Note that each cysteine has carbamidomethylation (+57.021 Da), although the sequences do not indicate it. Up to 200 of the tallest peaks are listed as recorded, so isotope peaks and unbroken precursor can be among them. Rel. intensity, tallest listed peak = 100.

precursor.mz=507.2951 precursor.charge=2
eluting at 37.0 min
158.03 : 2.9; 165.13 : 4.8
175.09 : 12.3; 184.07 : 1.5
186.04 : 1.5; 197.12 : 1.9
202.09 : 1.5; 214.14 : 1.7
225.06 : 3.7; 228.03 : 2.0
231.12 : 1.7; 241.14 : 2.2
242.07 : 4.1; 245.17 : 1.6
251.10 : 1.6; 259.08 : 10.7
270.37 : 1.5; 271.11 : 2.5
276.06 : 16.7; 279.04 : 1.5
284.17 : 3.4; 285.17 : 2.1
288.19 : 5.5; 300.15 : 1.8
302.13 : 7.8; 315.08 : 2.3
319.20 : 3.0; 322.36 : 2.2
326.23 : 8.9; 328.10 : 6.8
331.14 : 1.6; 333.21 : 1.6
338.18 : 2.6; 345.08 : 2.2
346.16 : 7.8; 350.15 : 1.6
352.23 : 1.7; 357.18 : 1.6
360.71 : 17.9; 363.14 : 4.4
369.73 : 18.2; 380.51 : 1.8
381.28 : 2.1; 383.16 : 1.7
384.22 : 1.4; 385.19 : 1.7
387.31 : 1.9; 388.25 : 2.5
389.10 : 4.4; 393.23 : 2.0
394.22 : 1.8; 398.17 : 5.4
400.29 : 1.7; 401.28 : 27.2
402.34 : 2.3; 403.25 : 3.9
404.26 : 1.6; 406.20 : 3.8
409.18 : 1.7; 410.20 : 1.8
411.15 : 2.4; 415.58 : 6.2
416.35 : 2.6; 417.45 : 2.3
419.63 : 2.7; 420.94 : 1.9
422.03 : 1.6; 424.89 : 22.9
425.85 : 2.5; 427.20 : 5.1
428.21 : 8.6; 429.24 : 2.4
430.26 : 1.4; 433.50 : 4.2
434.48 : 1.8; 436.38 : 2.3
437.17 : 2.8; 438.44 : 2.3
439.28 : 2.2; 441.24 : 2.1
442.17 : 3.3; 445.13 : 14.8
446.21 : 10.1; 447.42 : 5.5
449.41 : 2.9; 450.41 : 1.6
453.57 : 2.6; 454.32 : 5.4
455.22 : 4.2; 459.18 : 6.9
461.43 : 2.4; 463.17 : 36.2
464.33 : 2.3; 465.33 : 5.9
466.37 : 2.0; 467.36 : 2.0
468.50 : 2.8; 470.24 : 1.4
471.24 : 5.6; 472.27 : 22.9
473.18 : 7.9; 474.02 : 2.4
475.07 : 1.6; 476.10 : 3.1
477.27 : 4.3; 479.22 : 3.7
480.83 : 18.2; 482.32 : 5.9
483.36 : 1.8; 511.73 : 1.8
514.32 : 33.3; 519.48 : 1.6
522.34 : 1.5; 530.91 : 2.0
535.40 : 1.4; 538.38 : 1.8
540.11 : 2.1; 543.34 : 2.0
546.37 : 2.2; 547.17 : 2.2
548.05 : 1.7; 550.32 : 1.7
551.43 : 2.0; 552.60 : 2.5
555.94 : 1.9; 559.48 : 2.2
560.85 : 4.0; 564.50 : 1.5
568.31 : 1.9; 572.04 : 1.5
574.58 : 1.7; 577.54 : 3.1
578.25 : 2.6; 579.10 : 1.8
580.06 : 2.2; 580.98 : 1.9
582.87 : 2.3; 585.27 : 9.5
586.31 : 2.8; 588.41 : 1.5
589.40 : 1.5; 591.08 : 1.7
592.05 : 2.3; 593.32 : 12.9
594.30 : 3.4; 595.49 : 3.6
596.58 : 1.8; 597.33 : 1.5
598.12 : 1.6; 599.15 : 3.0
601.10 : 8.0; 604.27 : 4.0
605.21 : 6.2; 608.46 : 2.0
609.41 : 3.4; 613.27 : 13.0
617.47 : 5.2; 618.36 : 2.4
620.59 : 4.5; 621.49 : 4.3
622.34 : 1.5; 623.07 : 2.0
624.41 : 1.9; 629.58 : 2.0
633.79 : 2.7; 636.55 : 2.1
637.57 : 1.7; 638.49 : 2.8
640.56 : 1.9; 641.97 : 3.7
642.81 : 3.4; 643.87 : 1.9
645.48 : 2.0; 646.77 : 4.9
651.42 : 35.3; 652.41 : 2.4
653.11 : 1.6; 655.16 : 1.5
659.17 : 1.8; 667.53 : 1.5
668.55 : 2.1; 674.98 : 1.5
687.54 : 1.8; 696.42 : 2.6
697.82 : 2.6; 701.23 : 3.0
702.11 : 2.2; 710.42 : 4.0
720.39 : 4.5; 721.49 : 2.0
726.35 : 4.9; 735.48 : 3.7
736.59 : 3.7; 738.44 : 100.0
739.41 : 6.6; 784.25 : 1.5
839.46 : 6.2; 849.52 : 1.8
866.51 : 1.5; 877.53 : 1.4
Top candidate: FQSHIIIR 99%
PTMs: none
Precursor error: -6.1 ppm
Share of listed intensity explained: 40%
Peak annotations:
175.09: y1
288.19: y2
401.28: y3
514.32: y4
651.42: y5
326.23: y5^2+
738.44: y6
369.73: y6^2+
276.06: b2
363.14: b3
613.27: b5
726.35: b6
839.46: b7
720.39: y6-H2O
360.71: y6-H2O^2+
424.89: y7-H2O^2+
259.08: b2-NH3
345.08: b3-H2O
346.16: b3-NH3
585.27: a5
402.34: y3 isotope
652.41: y5 isotope
721.49: y6-H2O isotope
739.41: y6 isotope

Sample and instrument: Species listed for the study: Mus musculus and Rattus norvegicus. Recorded for this sample: method: Orbitrap Elite, nanoLC-MS/MS, CID top-10, positive; genotype: wild type; treatment: affinity purification with anti-His-tag antibody. Proteolysis: trypsin. The data were collected using CID fragmentation. Fragment tolerance: 0.5 m/z.